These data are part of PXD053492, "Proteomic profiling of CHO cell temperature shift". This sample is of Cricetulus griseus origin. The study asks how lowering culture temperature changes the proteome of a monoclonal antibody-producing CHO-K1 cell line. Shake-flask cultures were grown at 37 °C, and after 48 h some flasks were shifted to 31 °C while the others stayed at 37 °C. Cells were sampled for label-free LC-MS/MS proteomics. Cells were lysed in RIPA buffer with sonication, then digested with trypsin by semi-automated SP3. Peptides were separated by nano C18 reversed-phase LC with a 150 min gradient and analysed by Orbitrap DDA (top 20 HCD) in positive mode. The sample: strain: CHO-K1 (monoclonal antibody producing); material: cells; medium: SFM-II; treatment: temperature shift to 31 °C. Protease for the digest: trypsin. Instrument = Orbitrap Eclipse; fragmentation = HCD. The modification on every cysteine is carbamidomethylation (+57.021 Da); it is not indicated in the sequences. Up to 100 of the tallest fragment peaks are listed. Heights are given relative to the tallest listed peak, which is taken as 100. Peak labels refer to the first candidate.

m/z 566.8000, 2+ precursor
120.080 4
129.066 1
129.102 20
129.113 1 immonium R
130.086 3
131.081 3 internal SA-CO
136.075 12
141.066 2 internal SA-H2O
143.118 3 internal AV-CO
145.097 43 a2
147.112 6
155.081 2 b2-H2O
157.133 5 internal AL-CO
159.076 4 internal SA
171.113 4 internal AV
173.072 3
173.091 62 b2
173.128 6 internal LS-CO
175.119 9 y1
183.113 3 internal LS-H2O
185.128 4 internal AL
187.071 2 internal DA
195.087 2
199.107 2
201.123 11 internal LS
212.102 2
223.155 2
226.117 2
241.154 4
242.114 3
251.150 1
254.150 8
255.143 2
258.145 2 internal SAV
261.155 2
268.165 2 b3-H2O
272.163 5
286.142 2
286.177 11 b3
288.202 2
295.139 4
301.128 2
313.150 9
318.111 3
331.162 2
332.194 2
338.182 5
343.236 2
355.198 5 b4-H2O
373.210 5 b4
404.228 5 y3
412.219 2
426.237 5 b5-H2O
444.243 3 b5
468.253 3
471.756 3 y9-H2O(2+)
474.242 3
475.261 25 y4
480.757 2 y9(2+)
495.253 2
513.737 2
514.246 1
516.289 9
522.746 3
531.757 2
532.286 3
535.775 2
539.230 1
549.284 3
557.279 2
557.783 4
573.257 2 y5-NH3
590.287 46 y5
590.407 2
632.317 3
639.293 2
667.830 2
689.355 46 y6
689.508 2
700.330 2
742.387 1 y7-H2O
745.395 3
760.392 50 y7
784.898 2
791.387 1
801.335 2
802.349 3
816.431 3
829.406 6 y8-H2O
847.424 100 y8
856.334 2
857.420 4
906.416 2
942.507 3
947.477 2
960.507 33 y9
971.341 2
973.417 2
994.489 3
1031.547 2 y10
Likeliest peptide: TALSAVDATQR
Match confidence: secure, 99%
Competing matches: none close
PTMs: none
Backbone bonds with an ion: 9 of 10
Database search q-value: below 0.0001
Observed mass: 1131.585 Da